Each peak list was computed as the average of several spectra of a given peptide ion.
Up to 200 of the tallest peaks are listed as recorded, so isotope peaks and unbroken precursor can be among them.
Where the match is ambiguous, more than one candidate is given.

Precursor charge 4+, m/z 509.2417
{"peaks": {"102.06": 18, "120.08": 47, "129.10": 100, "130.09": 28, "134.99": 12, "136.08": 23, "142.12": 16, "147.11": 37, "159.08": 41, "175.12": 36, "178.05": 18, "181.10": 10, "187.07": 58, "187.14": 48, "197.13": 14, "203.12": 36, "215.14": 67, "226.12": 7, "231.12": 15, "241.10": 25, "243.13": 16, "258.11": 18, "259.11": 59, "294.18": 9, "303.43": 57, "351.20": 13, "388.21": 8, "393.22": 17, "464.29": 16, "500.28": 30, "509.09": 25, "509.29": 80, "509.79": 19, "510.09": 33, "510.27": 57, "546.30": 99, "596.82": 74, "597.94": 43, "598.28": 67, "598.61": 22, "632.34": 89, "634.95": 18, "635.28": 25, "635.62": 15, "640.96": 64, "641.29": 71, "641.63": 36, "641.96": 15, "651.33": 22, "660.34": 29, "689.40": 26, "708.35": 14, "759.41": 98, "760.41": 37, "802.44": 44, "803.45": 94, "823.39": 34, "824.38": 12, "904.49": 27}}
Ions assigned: 147.11 is y1 +K | 294.18 is y2 +F | 351.20 is y3 +G | 464.29 is y4 +L | 708.35 is y6 +DE | 823.39 is y7 +D | 597.94 is y14^3 | 640.96 is y15^3 +E | 243.13 is b2 +IE | 129.10 is y1-H2O | 130.09 is y1-NH3 | 215.14 is a2 | 102.06 is E immonium | 120.08 is F immonium | 136.08 is Y immonium | 598.28 is y14^3 M+1 | 598.61 is y14^3 M+2 | 641.29 is y15^3 M+1 | 641.63 is y15^3 M+2 | 641.96 is y15^3 M+3 | 824.38 is y7 M+1
Best hit: IEYRYENDKDDELGFK - 99%
Monoisotopic mass: 2032.9378 Da
Explained intensity: 34%
Cleavages seen: 8 of 15
Order not fixed by the main ion series: Y3-K9, D11-E12

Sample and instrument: The material is from Escherichia coli. Precursors were fragmented using HCD.